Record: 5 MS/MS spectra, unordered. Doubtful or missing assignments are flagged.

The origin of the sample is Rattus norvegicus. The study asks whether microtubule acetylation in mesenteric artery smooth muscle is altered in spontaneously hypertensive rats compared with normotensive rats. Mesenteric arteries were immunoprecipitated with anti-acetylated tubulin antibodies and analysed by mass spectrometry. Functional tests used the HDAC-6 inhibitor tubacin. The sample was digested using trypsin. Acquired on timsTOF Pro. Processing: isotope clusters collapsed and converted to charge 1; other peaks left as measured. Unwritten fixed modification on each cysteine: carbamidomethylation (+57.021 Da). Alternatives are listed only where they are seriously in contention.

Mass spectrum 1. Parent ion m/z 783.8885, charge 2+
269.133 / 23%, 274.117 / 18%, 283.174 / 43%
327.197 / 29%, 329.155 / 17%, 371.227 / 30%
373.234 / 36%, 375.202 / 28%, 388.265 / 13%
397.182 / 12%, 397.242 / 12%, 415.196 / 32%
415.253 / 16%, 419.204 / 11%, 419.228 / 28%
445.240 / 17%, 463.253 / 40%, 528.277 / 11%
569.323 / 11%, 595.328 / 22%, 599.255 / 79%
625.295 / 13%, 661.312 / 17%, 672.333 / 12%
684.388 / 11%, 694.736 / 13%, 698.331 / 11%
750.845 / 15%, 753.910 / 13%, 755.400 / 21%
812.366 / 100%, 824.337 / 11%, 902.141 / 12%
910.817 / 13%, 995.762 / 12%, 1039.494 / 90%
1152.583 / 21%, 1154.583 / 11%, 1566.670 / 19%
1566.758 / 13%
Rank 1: IDWLNLNVYTCR
Estimated confidence: strong
Theoretical neutral mass: 1565.7660 Da
Backbone bonds with an ion: 5 of 11
Peptide ends: one end was not made by the enzyme
Assigned peaks: 397.182 -> b3-H2O+, 415.196 -> b3+, 528.277 -> b4+, 599.255 -> y4+, 625.295 -> b5-NH3+, 661.312 -> y10-NH3++, 698.331 -> y5+, 755.400 -> b6+, 812.366 -> y6+, 1039.494 -> y8+, 1152.583 -> y9+, 1566.758 -> precursor+

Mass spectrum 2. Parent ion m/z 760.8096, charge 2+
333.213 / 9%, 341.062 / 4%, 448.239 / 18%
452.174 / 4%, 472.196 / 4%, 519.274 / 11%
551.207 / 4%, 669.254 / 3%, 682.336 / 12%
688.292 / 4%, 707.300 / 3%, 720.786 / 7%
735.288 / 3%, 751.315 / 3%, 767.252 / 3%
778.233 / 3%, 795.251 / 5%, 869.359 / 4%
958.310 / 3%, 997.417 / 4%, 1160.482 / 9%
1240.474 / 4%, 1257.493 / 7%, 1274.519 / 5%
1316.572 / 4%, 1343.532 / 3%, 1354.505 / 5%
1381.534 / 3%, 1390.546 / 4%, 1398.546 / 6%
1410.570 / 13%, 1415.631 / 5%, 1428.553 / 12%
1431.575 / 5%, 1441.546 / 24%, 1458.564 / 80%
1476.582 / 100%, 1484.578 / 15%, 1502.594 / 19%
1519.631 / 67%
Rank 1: no peptide assigned

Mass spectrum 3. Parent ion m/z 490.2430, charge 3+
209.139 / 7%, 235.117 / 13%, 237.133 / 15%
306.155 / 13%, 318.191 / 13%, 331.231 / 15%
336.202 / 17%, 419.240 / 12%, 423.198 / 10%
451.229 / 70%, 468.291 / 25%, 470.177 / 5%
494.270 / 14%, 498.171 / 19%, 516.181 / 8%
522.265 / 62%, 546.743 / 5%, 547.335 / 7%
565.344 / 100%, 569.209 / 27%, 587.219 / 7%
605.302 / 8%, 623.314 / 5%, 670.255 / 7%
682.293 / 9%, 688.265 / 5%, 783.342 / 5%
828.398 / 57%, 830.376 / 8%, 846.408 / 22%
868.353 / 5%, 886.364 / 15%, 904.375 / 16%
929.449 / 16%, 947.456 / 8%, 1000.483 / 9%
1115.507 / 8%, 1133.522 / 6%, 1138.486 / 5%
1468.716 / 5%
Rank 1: HVADATHGDPHALK
Estimated confidence: weak
Assigned peaks: 209.139 -> a2+, 237.133 -> b2+, 306.155 -> int. PHA, 331.231 -> y3+, 419.240 -> int. PHAL, 423.198 -> b4+, 468.291 -> y4+, 565.344 -> y5+, 886.364 -> b9-H2O+, 904.375 -> b9+, 1138.486 -> b11+, 1468.716 -> precursor+

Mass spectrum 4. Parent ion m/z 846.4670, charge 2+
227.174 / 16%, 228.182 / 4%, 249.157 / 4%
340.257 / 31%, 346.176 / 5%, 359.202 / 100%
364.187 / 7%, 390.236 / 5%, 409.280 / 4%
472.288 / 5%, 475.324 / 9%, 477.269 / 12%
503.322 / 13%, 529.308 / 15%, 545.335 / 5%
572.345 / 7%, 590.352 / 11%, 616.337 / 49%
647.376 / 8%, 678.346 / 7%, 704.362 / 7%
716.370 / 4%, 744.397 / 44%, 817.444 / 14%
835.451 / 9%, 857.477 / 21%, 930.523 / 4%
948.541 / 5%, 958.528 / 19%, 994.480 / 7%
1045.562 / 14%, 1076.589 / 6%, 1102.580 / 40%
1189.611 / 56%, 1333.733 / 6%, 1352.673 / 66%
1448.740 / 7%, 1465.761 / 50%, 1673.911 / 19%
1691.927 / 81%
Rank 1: LLIYSGSTLQSGLPSR
Estimated confidence: moderate
Assigned peaks: 227.174 -> b2+, 340.257 -> b3+, 346.176 -> int. IYS-H2O, 359.202 -> y3+, 364.187 -> int. IYS, 390.236 -> int. LIY, 472.288 -> y4+, 475.324 -> a4+, 477.269 -> int. LIYS, 503.322 -> b4+, 529.308 -> y5+, 572.345 -> b5-H2O+, 590.352 -> b5+, 616.337 -> y6+, 647.376 -> b6+, 744.397 -> y7+, 817.444 -> b8-H2O+, 835.451 -> b8+, 857.477 -> y8+, 930.523 -> b9-H2O+, 948.541 -> b9+, 958.528 -> y9+, 1045.562 -> y10+, 1076.589 -> b10+, 1102.580 -> y11+, 1189.611 -> y12+, 1333.733 -> b13+, 1352.673 -> y13+, 1448.740 -> y14-NH3+, 1465.761 -> y14+, 1691.927 -> precursor+

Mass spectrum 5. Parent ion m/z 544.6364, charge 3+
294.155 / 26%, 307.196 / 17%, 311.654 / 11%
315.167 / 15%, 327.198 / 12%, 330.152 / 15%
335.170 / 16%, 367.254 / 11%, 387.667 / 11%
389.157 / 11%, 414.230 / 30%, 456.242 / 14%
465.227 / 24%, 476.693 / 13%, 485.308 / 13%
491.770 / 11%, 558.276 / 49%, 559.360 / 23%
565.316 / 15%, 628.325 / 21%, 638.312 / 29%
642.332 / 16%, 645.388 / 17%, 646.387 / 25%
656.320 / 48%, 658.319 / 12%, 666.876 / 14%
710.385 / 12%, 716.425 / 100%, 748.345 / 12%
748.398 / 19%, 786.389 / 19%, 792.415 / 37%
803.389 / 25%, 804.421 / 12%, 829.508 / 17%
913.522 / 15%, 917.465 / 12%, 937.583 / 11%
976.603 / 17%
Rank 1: VEAPTGTFIASGVVVGK
Estimated confidence: strong
Theoretical neutral mass: 1630.8930 Da
Backbone bonds with an ion: 5 of 16
Protein match: Glutamyl endopeptidase (sspA, P0C1U8)
Position in protein: 95-111
Species: Staphylococcus aureus
Peptide ends: one end was not made by the enzyme
Assigned peaks: 628.325 -> a7+, 638.312 -> b7-H2O+, 645.388 -> y7+, 656.320 -> b7+, 666.876 -> y14++, 716.425 -> y8+, 803.389 -> b8+, 829.508 -> y9+